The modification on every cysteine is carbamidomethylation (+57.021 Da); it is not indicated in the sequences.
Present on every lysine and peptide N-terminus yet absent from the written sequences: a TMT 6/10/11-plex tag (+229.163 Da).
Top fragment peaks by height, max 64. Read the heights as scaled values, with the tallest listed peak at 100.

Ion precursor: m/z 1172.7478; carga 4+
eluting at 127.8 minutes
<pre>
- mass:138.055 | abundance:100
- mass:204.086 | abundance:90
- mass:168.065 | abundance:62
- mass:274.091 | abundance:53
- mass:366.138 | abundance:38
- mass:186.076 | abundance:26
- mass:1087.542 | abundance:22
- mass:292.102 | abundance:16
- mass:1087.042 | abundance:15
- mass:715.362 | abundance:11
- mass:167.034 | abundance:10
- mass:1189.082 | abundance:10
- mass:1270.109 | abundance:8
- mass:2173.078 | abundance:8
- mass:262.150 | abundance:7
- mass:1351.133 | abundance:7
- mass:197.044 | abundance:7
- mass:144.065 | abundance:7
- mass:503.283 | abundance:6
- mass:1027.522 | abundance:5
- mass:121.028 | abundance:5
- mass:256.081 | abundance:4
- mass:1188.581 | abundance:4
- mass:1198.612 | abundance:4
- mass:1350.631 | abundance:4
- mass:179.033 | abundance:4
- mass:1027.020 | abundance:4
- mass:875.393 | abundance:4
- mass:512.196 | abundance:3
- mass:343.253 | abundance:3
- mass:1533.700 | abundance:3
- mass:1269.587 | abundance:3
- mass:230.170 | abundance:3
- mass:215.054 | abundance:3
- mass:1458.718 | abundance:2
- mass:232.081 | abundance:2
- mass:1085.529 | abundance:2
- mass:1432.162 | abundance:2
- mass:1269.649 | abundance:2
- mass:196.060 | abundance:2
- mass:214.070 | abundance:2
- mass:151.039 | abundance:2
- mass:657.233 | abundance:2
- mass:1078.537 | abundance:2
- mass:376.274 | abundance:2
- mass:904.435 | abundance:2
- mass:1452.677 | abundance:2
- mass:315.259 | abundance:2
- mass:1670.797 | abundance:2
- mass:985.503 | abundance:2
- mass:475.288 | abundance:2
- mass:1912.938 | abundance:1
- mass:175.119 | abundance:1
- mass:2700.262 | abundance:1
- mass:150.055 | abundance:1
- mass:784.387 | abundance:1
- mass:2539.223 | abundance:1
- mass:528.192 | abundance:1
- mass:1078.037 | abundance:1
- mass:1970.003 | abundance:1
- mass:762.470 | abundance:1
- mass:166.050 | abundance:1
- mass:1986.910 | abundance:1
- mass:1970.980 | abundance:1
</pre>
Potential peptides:
#1 LCPDCPLLAPLN(+2715.96)DSR at M+2, strong
Mods: an N-glycan of composition HexNAc5Hex6Fuc1NeuAc2 on N12
Elemental formula: C185[13C]4H310N29[15N]O101S2
Theoretical neutral mass: 4684.9590 Da
Intensity explained: 86%
Backbone bonds with an ion: 9 of 14
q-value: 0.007
Protein: Alpha-2-HS-glycoprotein (AHSG, P12763)
Order not shown by the fragments: P3-D4, P6-L7, P10-D13
Assigned peaks: HexNAc fragment oxonium = 138.055 | HexNAc fragment oxonium = 144.065 | HexNAc-2H2O oxonium = 168.065 | y(1) = 175.119 | HexNAc-H2O oxonium = 186.076 | HexNAc oxonium = 204.086 | intact tag = 230.170 | y(2) = 262.150 | NeuAc-H2O oxonium = 274.091 | NeuAc oxonium = 292.102 | a(1) = 315.259 | b(1) = 343.253 | HexHexNAc oxonium = 366.138 | a(2) = 475.288 | b(2) = 503.283 | HexHexNAcFuc oxonium = 512.196 | Hex2HexNAc oxonium = 528.192 | HexHexNAcNeuAc oxonium = 657.233 | b(4) = 715.362 | b(5) = 875.393 | Y0(2+) = 985.503 | b(7) = 1085.529 | Y1(2+) = 1087.042 | Y1(2+) iso1 = 1087.542 | Y2(2+) = 1188.581 | Y2(2+) iso1 = 1189.082 | b(8) = 1198.612 | b(9) = 1269.649 | Y4(2+) = 1350.631 | Y4(2+) iso1 = 1351.133 | Y0 = 1970.003 | Y1 = 2173.078 | Y4 = 2700.262

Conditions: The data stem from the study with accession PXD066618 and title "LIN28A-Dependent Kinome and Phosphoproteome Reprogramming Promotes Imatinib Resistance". Species sampled: Homo sapiens. Recorded for this sample: material: cells; medium: IMDM with GlutaMAX and 10% fetal bovine serum; extract: pSer/pThr phosphopeptides (Ti4+-IMAC). Proteolytic enzyme: trypsin. The fragmentation method was HCD, and the measurements were made on Q Exactive Plus.